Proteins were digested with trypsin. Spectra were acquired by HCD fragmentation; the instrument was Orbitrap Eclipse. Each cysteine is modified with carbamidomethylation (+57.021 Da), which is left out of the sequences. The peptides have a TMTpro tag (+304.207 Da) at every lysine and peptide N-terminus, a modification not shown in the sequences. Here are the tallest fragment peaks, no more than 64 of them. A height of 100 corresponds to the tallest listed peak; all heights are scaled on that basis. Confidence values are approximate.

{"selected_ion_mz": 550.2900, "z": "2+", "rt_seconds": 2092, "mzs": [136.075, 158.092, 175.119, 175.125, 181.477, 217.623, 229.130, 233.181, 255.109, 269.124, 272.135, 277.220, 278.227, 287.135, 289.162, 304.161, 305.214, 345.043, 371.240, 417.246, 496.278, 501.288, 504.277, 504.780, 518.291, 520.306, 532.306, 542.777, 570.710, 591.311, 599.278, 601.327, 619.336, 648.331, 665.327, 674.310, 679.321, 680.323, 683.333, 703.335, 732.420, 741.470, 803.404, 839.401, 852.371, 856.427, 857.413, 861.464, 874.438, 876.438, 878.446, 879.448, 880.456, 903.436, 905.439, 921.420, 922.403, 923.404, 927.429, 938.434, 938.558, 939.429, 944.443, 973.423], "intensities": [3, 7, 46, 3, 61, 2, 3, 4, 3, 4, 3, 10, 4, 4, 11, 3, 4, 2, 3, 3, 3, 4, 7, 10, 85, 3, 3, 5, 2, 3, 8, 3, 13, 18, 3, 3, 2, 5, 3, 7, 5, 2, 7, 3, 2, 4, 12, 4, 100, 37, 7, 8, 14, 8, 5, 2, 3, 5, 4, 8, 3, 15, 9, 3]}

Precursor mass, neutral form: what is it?
The m/z less the proton mass (1.00728), all multiplied by 2, is 1098.565 Da.

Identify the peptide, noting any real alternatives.
M(ox)GSSIER
P(correct): 0.95
Runners-up: none

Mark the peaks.
175.119 = y1 +R, 304.161 = y2 +E, 417.246 = y3 +I, 504.277 = y4 +S, 591.311 = y5 +S, 648.331 = y6 +G, 683.333 = b4, 158.092 = y1-NH3, 287.135 = y2-NH3, 532.306 = b3-CH4SO, 619.336 = b4-CH4SO, 665.327 = b4-H2O, 732.420 = b5-CH4SO, 861.464 = b6-CH4SO, 518.291 = precursor-CH4SO(2+), 305.214 = tag ion

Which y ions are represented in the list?
y1, y2, y3, y4, y5 and y6.

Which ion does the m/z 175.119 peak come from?
The ion at m/z 175.119 is y1, corresponding to the last residue (R), charge 1+.

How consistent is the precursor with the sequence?
theoretical_mz=550.2905; error=-0.9 ppm.